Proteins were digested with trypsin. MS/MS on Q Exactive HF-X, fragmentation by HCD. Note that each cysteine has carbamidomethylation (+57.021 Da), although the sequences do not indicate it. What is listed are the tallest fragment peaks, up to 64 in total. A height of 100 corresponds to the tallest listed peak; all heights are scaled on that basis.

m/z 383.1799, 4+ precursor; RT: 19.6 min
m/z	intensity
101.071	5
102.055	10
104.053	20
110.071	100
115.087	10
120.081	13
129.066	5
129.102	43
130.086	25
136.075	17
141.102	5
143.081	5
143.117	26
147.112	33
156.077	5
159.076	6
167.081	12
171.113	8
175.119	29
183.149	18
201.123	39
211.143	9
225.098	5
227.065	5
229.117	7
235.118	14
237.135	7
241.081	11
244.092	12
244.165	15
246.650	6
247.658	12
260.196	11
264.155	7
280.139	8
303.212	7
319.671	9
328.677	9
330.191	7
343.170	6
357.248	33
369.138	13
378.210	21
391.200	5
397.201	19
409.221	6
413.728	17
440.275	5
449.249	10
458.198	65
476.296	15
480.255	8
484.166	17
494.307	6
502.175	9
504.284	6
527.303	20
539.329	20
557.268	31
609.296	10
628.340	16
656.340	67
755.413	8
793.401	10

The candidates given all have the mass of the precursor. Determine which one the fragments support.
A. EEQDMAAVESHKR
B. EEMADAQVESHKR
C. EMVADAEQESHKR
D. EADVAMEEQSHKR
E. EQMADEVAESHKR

A fits best. Series b and y, matched ions: 12 for A, 9 for B, 7 for C, 5 for D and 8 for E.

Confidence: 99%
Ions assigned: 175.119 [y1]; 303.212 [y2]; 440.275 [y3]; 527.303 [y4]; 264.155 [y4++]; 656.340 [y5]; 328.677 [y5++]; 755.413 [y6]; 378.210 [y6++]; 413.728 [y7++]; 449.249 [y8++]; 502.175 [b4]; 319.671 [y5-H2O++]; 241.081 [b2-H2O]; 369.138 [b3-H2O]; 484.166 [b4-H2O]; 102.055 [a1]; 101.071 [imm Q]; 104.053 [imm M]; 110.071 [imm H]